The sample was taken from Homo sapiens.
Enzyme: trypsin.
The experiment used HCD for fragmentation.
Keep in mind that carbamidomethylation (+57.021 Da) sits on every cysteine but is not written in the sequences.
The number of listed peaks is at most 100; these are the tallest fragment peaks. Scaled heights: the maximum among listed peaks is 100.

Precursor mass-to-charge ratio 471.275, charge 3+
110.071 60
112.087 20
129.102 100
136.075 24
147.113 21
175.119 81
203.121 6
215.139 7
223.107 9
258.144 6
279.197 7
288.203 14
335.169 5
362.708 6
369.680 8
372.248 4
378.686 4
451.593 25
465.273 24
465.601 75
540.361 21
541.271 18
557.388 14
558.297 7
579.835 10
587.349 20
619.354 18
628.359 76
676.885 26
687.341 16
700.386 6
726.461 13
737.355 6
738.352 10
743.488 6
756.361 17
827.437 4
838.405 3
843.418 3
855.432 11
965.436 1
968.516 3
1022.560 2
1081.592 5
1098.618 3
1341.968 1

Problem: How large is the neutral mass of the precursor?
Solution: A neutral mass of 1410.803 Da follows from (m/z − 1.00728) × 3.

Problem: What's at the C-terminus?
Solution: R = arginine.

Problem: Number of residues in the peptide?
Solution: A total of 12 residues.

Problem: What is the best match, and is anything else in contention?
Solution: RPSEAQSVILRR (prob. 99%)

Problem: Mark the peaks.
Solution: 112.087: immonium R-NH3, 175.119: y1, 279.197: y4++, 335.169: b6++, 369.680: b7-H2O++, 372.248: y6++, 378.686: b7++, 465.273: p-H2O+++, 465.601: p-NH3+++, 540.361: y4-NH3, 541.271: b5, 557.388: y4, 579.835: y10++, 619.354: b11++, 628.359: y11++, 726.461: y6-NH3, 738.352: b7-H2O, 743.488: y6, 756.361: b7, 827.437: a8, 838.405: b8-NH3, 855.432: b8, 968.516: b9, 1081.592: b10

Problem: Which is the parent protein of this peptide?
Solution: Protein DENND6A (DENND6A, Q8IWF6), residues 427 to 438.

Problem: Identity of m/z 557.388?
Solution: The signal at m/z 557.388 corresponds to y4, namely the last 4 residues (ILRR), charge 1+.

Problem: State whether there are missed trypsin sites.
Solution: Missed sites: 1, after R11.